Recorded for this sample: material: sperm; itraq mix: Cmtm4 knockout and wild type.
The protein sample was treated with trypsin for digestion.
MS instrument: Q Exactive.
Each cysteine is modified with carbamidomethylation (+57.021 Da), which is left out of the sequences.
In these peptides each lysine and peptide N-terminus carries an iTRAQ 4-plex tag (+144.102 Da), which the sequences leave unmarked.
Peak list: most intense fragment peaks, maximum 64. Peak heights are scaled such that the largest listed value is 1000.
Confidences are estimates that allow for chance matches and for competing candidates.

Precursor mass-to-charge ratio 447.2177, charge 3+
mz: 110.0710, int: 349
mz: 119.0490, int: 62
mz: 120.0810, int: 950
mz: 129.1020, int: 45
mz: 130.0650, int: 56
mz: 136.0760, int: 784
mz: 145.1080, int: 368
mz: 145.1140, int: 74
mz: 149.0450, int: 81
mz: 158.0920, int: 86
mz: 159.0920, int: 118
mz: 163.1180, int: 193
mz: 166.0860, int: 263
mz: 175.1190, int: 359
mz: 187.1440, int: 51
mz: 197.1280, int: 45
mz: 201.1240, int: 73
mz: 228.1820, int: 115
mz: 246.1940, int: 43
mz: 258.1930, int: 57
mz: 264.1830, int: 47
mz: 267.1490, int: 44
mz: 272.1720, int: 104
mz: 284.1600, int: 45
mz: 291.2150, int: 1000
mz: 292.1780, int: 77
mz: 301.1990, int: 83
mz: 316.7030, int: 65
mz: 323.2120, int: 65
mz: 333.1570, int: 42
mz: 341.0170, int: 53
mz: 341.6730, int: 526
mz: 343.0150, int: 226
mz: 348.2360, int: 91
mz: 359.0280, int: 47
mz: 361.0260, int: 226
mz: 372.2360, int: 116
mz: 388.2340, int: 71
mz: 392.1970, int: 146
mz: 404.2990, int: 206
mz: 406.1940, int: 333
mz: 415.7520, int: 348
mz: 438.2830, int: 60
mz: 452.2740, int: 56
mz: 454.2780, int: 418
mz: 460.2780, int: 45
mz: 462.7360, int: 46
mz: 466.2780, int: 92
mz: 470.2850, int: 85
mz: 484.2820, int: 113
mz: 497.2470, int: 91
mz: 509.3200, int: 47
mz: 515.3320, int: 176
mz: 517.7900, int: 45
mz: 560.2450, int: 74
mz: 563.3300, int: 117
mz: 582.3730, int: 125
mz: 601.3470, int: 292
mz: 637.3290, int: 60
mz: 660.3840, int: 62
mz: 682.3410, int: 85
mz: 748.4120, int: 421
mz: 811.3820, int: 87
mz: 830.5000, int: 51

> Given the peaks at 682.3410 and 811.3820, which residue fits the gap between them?
The distance between the peaks is 129.0410, which fits the residue mass of glutamate (E), 129.0426.

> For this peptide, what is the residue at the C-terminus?
The residue is phenylalanine (F).

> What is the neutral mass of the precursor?
It comes to 1338.631 Da, via (m/z − 1.00728) × 3.

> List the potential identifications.
1) ERHDELSYF, probability 0.99

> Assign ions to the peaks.
| m/z | ion |
|---|---|
| 166.0860 | y1 |
| 284.1600 | b3^2 |
| 682.3410 | b4 |
| 341.6730 | b4^2 |
| 811.3820 | b5 |
| 406.1940 | b5^2 |
| 462.7360 | b6^2 |
| 333.1570 | b4-NH3^2 |
| 497.2470 | b7-H2O^2 |
| 110.0710 | H immonium |
| 120.0810 | F immonium |
| 136.0760 | Y immonium |
| 145.1080 | cleaved tag |

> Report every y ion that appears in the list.
y1.

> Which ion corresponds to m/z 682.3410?
m/z 682.3410 is identified as b4, representing the first 4 residues (ERHD), charge 1+.